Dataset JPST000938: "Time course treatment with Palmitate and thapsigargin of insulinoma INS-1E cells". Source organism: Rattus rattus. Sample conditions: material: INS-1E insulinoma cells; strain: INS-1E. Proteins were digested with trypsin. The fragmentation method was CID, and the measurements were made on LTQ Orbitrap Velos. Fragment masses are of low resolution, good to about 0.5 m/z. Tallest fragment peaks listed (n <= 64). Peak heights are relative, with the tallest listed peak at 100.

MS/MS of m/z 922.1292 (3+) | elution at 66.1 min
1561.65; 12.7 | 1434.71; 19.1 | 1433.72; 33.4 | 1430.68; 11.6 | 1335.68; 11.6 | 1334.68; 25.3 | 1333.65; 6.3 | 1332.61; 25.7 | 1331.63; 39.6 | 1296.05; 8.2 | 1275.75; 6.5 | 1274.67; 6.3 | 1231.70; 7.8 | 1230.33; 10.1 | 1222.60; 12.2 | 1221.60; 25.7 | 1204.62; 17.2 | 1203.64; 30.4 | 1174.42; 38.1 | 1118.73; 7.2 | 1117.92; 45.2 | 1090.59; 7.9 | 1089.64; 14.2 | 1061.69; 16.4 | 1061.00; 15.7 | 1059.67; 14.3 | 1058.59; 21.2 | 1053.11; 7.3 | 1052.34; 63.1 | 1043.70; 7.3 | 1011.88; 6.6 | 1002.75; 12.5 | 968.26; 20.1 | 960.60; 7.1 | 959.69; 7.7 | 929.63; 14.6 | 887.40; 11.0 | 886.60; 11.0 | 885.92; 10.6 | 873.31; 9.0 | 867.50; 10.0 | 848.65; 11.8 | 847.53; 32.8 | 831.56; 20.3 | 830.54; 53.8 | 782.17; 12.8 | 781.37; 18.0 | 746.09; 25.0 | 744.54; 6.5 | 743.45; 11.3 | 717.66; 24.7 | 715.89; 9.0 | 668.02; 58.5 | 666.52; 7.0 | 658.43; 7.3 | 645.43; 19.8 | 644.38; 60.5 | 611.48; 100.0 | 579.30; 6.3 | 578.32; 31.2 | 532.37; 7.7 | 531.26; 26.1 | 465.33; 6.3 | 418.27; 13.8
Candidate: (+304.21)-C(+57.02)LPGDPNYLVGANC(+57.02)VSVLIDHF
Est. probability: 99%
Modifications: an iTRAQ 8-plex tag on the N-terminus, carbamidomethylation on C1 and carbamidomethylation on C14; Elemental formula: C116[13C]7H190N31[15N]O36S2; Bonds covered: 16 of 21; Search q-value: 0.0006; Order not shown by the fragments: C1-L2, P3-D5, P6-N7, H21-F22
Ion assignments:
418.27 → y3
531.26 → y4
532.37 → y4+i
578.32 → b2
579.30 → b2+i
611.48 → b8^2
644.38 → y5
645.43 → y5+i
666.52 → y12^2
668.02 → b9^2
715.89 → y13^2
743.45 → y6
744.54 → y6+i
746.09 → b11^2
781.37 → b12^2
830.54 → y7
831.56 → y7+i
847.53 → b5
848.65 → b5+i
929.63 → y8
968.26 → b15^2
1002.75 → b16-H2O^2
1052.34 → b17-H2O^2
1058.59 → b7
1059.67 → b7+i
1061.00 → b17^2
1089.64 → y9
1090.59 → y9+i
1117.92 → b18^2
1174.42 → b19^2
1203.64 → y10
1221.60 → b8
1222.60 → b8+i
1231.70 → b20^2
1274.67 → y11
1331.63 → y12
1332.61 → y12+i
1334.68 → b9
1335.68 → b9+i
1430.68 → y13
1433.72 → b10
1434.71 → b10+i